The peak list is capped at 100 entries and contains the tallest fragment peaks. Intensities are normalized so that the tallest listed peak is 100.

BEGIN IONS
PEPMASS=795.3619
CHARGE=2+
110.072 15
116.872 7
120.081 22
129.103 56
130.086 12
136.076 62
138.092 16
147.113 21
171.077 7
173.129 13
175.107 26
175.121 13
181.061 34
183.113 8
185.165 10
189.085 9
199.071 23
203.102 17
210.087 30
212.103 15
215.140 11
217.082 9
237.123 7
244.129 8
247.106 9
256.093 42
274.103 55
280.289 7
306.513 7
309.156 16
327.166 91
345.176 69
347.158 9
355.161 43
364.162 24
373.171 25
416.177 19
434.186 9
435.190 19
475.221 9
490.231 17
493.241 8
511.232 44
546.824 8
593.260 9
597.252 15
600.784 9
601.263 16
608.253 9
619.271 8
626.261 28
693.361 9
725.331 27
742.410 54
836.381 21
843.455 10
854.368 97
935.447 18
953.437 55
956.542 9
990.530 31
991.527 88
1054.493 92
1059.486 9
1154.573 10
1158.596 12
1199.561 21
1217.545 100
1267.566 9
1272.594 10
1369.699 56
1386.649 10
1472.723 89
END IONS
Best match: ESGVYTVEVDFGGCK
Assignment confidence: 0.99
Calculated monoisotopic mass: 1588.7079 Da
Share of listed intensity explained: 49%
Backbone bonds with an ion: 11 of 14
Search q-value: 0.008
Protein match: SprC (sprC, A1E5U3)
Position in protein: 292-306
Species: Flavobacterium johnsoniae
Measured neutral mass: 1588.709 Da
Marked peaks: 120.081 = F immonium | 129.103 = y1-H2O | 130.086 = y1-NH3 | 136.076 = Y immonium | 147.113 = y1 | 189.085 = a2 | 199.071 = b2-H2O | 217.082 = b2 | 244.129 = int(SGV) | 256.093 = b3-H2O | 274.103 = b3 | 345.176 = a4 | 355.161 = b4-H2O | 364.162 = y4 | 373.171 = b4 | 511.232 = y5 | 608.253 = y6-H2O | 619.271 = b6-H2O | 626.261 = y6 | 725.331 = y7 | 854.368 = y8 | 953.437 = y9 | 1054.493 = y10 | 1217.545 = y11

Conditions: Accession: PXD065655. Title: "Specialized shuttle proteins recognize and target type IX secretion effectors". Taxonomy: Flavobacterium johnsoniae. Sample conditions: strain: CJ1827 (streptomycin-resistant derivative of ATCC 17061); material: cell lysate; medium: Casitone Yeast Extract (CYE); extract: anti-GFP co-immunoprecipitation after DSSO cross-linking. Cleaved with trypsin. Measured on Q Exactive Plus. Multiply charged fragments may be listed at their singly charged m/z, since the data were charge-deconvoluted.